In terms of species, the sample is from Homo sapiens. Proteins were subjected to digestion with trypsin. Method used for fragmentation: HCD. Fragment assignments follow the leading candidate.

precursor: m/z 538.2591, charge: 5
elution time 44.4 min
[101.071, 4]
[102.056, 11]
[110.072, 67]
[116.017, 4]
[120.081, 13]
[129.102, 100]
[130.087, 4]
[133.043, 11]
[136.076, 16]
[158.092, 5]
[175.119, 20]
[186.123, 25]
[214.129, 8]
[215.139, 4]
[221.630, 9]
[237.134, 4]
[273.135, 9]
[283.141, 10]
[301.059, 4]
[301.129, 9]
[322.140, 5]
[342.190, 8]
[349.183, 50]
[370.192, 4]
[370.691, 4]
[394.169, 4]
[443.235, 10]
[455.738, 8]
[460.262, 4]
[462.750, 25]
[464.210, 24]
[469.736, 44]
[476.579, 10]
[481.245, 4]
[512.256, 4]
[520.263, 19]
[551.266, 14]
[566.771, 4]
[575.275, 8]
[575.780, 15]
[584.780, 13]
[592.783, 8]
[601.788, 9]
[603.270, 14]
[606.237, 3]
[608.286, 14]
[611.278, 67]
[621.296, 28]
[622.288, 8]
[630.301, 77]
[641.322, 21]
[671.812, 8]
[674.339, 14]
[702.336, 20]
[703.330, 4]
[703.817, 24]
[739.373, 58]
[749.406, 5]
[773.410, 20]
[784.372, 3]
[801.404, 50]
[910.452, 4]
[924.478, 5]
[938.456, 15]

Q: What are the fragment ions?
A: 175.12 y1 +R, 349.18 y3 +SS, 464.21 y4 +D, 611.28 y5 +F, 739.37 y6 +K, 370.19 y6^2, 924.48 y8 +GK, 462.75 y8^2, 520.26 y9^2 +D, 584.78 y10^2 +E, 641.32 y11^2 +L, 214.13 b2 +RG, 342.19 b3 +Q, 443.24 b4 +T, 603.27 b5 +C[Carbamidomethyl], 702.34 b6 +V, 801.40 b7 +V, 938.46 b8 +H, 469.74 b8^2, 551.27 b9^2 +Y, 601.79 b10^2 +T, 630.30 b11^2 +G, 703.82 b12^2 +M[Oxidation], 158.09 y1-NH3, 575.78 y10-H2O^2, 784.37 b7-NH3, 592.78 b10-H2O^2, 621.30 b11-H2O^2, 575.28 a5, 674.34 a6, 773.41 a7, 186.12 int(GK), 237.13 int(VH), 273.14 int(HY-CO), 301.13 int(HY), 322.14 int(YTG), 101.07 immonium Q, 102.06 immonium E, 110.07 immonium H, 120.08 immonium F, 133.04 immonium C(cam), 136.08 immonium Y

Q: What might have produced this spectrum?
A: RGQTC[Carbamidomethyl]VVHYTGM[Oxidation]LEDGKKFDSSR
Probability: 99%
Could also be: -